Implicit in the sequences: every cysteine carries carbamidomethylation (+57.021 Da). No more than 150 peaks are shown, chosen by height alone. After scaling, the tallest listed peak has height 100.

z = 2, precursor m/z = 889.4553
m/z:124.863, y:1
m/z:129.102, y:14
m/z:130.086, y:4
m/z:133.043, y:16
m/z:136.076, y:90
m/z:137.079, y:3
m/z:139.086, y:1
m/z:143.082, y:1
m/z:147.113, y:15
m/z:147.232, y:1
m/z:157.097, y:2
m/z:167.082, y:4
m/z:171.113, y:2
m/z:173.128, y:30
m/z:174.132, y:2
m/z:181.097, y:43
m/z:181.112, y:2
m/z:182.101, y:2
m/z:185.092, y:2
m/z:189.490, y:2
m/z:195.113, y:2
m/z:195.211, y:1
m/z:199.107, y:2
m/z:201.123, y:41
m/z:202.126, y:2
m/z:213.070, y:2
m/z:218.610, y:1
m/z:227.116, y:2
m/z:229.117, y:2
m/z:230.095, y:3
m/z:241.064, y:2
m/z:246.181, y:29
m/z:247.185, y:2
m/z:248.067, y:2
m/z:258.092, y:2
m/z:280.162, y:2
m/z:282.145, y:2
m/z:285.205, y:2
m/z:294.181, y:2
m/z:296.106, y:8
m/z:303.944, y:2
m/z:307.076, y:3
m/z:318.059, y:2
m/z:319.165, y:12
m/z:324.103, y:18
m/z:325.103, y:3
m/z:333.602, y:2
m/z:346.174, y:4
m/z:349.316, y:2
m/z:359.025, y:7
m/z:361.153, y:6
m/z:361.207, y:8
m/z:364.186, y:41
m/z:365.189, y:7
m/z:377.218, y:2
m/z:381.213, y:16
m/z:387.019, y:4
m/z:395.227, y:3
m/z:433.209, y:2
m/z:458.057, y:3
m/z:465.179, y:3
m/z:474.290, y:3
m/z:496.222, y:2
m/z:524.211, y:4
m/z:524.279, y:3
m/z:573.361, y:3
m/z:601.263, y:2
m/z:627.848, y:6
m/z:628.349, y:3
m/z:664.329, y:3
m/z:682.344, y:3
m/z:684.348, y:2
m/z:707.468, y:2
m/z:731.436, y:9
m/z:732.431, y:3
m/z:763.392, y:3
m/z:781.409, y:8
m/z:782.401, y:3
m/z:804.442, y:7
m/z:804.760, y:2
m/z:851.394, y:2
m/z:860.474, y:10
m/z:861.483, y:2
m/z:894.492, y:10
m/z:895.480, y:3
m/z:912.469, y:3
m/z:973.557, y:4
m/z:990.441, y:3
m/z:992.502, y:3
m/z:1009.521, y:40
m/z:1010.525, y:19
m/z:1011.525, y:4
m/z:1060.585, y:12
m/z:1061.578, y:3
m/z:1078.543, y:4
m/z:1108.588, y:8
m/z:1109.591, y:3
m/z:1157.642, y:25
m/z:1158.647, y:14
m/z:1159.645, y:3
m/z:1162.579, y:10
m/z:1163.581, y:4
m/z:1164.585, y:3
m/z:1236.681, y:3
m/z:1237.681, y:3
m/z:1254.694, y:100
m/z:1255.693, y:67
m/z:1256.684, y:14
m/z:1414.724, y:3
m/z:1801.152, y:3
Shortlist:
* SLYCPPSLEGTVIDVK (prob. 0.99)
Theoretical neutral mass: 1776.8968 Da
Backbone bonds with an ion: 13 of 15
Protein: Bifunctional DNA-directed RNA polymerase subunit beta-beta' (rpoBC, O25806)
Order not shown by the fragments: S1-L2, G10-T11
Peaks accounted for:
- y1, 147.11
- y2, 246.18
- y3, 361.21
- y4, 474.29
- y5, 573.36
- y7, 731.44
- y8, 860.47
- y9, 973.56
- y10, 1060.59
- y11, 1157.64
- y12, 1254.69
- y12^2, 627.85
- y13, 1414.72
- b2, 201.12
- b3, 364.19
- b4, 524.21
- y1-H2O, 129.10
- y1-NH3, 130.09
- y12-H2O, 1236.68
- b3-H2O, 346.17
- a2, 173.13
- a4, 496.22
- internal PS-CO, 157.10
- internal PS-H2O, 167.08
- internal PS, 185.09
- internal PP, 195.11
- internal ID, 229.12
- internal CP-CO, 230.10
- internal CP, 258.09
- internal PPS, 282.15
- internal YC-CO, 296.11
- internal YC, 324.10
- internal PPSL, 395.23
- internal PPSLE, 524.28
- imm C(cam), 133.04
- imm Y, 136.08
- imm Y M+1, 137.08
- a2 M+1, 174.13
- b2 M+1, 202.13
- y2 M+1, 247.19
- internal YC M+1, 325.10
- b3 M+1, 365.19
- y12^2 M+1, 628.35
- y7 M+1, 732.43
- y8 M+1, 861.48
- y10 M+1, 1061.58
- y11 M+1, 1158.65
- y11 M+2, 1159.65
- y12-H2O M+1, 1237.68
- y12 M+1, 1255.69
- y12 M+2, 1256.68

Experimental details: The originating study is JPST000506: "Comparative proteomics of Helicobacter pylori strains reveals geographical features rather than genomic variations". The sample: organism: Helicobacter pylori. Enzymatic digestion was performed using trypsin.